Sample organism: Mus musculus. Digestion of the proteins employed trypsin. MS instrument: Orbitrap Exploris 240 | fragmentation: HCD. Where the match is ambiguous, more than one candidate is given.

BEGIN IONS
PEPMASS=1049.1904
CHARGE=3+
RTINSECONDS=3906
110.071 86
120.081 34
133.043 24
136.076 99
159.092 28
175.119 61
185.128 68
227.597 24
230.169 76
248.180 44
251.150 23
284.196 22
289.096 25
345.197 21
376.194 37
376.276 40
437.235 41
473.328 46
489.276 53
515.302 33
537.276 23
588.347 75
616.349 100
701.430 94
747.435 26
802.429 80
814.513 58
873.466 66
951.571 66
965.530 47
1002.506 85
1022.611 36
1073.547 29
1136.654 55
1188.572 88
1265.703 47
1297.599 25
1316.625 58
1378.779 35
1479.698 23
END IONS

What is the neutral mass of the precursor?
In daltons, 3144.549, from (m/z − 1.00728) × 3.

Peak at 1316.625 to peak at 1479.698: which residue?
The gap comes to 163.073. The residue that fits is tyrosine (Y), residue mass 163.063.

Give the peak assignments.
y1	175.119
y3	376.194
y4	489.276
y5	588.347
y6	701.430
y7	814.513
y8	951.571
y9	1022.611
y10	1136.654
y11	1265.703
y12	1378.779
b1	345.197
b3	515.302
b4	616.349
b5	802.429
b6	873.466
b7	1002.506
b8	1073.547
b9	1188.572
b10	1316.625
b11	1479.698
int. HL	251.150
int. C(cam)Q	289.096
immonium H	110.071
immonium C(cam)	133.043
immonium Y	136.076
immonium W	159.092
whole tag	230.169

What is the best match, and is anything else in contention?
(tmt)-DGLTWAEADQYC(cam)QLENAHLLVINSR
Reliability: 99%

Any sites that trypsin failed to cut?
No missed sites.